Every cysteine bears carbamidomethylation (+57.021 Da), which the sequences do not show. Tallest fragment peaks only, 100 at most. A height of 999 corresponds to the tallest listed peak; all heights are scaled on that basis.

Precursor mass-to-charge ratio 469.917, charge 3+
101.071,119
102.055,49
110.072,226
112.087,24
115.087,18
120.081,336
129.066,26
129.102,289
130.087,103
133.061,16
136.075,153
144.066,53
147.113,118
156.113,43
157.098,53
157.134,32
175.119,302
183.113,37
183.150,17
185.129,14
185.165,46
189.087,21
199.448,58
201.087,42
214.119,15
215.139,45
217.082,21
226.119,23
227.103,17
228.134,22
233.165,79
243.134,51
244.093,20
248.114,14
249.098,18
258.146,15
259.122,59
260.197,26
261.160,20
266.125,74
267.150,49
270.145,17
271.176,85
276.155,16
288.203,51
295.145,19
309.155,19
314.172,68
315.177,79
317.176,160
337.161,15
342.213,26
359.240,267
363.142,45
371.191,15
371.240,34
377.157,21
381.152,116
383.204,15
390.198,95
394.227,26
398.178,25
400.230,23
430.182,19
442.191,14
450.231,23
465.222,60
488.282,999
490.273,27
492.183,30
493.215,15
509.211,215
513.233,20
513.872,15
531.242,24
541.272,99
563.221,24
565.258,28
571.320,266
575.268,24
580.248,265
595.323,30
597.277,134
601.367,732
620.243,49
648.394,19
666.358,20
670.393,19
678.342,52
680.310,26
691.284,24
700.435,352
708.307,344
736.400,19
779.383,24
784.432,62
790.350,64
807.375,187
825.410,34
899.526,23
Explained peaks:
- y1, 175.12
- y2, 288.20
- y3, 359.24
- y4, 488.28
- y5, 601.37
- y6, 700.44
- y8, 899.53
- b2, 244.09
- b3, 381.15
- b4, 509.21
- b5, 580.25
- b6, 708.31
- b7, 807.38
- y2-NH3, 271.18
- y3-NH3, 342.21
- b3-H2O, 363.14
- b4-NH3, 492.18
- b5-NH3, 563.22
- b6-NH3, 691.28
- b7-NH3, 790.35
- a6, 680.31
- a7, 779.38
- AL-CO internal, 157.13
- AL internal, 185.13
- EA internal, 201.09
- IE-CO internal, 215.14
- QV internal, 228.13
- IE internal, 243.13
- QH internal, 266.13
- IEA internal, 314.17
- HQA internal, 337.16
- QHQA internal, 465.22
- immonium Q, 101.07
- immonium E, 102.06
- immonium H, 110.07
- immonium R-NH3, 112.09
Likeliest peptide: DQHQAQVIEALR
Reliability: secure
Modified residues: none | Calculated monoisotopic mass: 1406.7266 Da | Cleavages seen: 10 of 11 | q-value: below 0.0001 | Measured neutral mass: 1406.729 Da | Order not shown by the fragments: D1-Q2

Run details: Organism(s): Schistosoma mansoni. Conditions of this sample: material: esophageal fragment; time: adult, 45 days after mouse infection. The digestion used trypsin.